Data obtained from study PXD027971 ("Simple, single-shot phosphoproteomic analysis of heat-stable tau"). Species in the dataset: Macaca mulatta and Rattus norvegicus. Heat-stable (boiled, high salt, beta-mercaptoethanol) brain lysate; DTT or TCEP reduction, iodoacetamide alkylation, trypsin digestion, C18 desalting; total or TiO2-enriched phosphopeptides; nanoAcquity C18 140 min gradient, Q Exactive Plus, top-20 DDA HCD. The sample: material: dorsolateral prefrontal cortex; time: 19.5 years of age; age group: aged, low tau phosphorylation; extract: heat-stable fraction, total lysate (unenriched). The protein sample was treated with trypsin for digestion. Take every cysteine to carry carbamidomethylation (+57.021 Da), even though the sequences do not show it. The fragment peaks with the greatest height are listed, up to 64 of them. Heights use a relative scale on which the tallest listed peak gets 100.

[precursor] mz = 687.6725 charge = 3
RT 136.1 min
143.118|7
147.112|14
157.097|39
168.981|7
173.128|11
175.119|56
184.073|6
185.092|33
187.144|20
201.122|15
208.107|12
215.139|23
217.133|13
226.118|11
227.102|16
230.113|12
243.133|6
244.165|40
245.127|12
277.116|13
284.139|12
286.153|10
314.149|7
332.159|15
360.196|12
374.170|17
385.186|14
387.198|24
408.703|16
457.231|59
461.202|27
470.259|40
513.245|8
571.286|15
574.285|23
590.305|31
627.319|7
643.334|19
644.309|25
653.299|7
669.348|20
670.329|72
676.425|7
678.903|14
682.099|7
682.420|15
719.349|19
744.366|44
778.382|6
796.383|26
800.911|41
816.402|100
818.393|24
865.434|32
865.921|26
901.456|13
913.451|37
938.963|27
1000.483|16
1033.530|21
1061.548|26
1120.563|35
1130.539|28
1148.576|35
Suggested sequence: no confident match
Observed mass: 2059.996 Da